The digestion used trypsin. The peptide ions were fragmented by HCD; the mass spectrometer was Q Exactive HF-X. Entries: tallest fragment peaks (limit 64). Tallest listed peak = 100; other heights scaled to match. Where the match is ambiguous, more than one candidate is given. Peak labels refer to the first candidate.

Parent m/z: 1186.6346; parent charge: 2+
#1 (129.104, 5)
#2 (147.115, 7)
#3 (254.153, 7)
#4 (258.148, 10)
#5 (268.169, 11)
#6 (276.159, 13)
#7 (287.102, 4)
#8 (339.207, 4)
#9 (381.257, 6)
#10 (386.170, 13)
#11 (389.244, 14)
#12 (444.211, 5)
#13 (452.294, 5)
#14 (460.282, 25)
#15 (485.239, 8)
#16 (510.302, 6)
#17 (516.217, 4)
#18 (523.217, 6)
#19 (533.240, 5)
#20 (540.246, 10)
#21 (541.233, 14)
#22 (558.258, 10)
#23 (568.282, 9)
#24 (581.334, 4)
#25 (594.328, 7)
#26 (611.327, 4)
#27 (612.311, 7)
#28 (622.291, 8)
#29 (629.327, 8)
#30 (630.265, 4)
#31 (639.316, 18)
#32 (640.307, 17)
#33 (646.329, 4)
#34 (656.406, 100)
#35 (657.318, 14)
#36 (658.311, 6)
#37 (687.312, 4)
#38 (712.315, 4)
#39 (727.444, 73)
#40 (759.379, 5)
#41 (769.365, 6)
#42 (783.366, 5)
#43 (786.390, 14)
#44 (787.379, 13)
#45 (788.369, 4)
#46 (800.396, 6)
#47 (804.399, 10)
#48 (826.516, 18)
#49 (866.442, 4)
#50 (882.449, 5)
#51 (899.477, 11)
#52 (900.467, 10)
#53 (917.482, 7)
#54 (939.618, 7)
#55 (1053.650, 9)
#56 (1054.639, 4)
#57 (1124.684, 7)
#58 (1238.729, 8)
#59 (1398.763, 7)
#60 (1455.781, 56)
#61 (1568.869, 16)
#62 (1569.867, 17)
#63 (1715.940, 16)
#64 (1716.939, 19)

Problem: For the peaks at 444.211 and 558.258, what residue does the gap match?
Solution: Peak-to-peak difference 114.047; matches asparagine (N), residue mass 114.043.

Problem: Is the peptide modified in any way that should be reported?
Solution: Affirmative: carbamidomethylation on C11.

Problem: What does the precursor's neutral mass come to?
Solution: Neutral mass: 2371.255 Da; formula: (m/z − 1.00728) × 2.

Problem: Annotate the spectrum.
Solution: 656.406 (y6); 727.444 (y7); 1455.781 (y14); 460.282 (y4); 1716.939 (y16 isotope); 639.316 (b7-18); 826.516 (y8); 1569.867 (y15 isotope); 640.307 (b7-17); 1715.940 (y16); 1568.869 (y15); 541.233 (b6-17); 389.244 (y3); 786.390 (b8-18); 787.379 (b8-17); 386.170 (internal-VGDN); 276.159 (y2); 899.477 (b9-18); 268.169 (internal-VAP); 540.246 (b6-18); 804.399 (b8); 900.467 (b9-17); 558.258 (b6); 258.148 (y2-18); 1053.650 (y10); 1238.729 (y12); 1398.763 (y13); 917.482 (b9); 1124.684 (y11); 147.115 (y1); 254.153 (b3-18); 510.302 (internal-PVAIE); 381.257 (internal-LVAP); 129.104 (y1-18); 444.211 (b5); 339.207 (internal-APVA); 287.102 (internal-GDN)

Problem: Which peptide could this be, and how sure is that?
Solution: ATVGDNVFIGC(+57.02)NANLVAPVAIEK (prob. 99%)

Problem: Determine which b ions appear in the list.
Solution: b5, b6, b8 and b9.

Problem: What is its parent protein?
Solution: Bifunctional protein GlmU (glmU, A0AAW9JRB1, Carnobacterium maltaromaticum), residues 395 to 417.